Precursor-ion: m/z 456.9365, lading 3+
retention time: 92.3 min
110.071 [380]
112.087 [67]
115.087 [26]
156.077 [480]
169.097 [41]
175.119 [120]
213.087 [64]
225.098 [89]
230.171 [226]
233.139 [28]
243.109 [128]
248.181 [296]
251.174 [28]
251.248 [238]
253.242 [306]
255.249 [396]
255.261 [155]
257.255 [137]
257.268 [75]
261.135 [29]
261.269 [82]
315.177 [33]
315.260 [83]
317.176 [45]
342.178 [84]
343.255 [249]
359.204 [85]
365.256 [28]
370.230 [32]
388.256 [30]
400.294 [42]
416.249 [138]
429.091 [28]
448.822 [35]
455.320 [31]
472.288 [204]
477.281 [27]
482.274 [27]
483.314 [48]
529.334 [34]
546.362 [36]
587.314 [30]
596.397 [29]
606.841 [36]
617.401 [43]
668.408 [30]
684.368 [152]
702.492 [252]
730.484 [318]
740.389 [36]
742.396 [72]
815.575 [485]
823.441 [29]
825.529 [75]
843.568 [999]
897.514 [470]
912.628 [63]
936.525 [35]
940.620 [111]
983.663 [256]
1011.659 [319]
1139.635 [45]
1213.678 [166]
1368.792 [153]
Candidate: (+229.16)-WIRPDLPSR (99%)
Calculated monoisotopic mass: 1367.7877 Da | Share of listed intensity explained: 21% | Bonds covered: 7 of 8 | From protein: Cystathionine beta-synthase (A0A3Q2D3F5) | Residues: 67-75 | Protein's organism: Cyprinodon variegatus | Neutral mass: 1367.788 Da | Residues the ladder does not order: P7-S8
Fragment annotation: imm R-17 = 112.09 | y1 = 175.12 | intact tag = 230.17 | y3-17 = 342.18 | y3 = 359.20 | a1 = 388.26 | b1 = 416.25 | y4 = 472.29 | y8^2 = 477.28 | b2 = 529.33 | y5 = 587.31 | b3-17 = 668.41 | y6 = 684.37 | y7-17 = 823.44 | b5 = 897.51 | y8-17 = 936.53 | p = 1368.79

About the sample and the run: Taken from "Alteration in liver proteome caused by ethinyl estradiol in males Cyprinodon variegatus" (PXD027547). Species: Cyprinodon variegatus. Protease used: trypsin. These spectra were measured on LTQ Orbitrap Elite.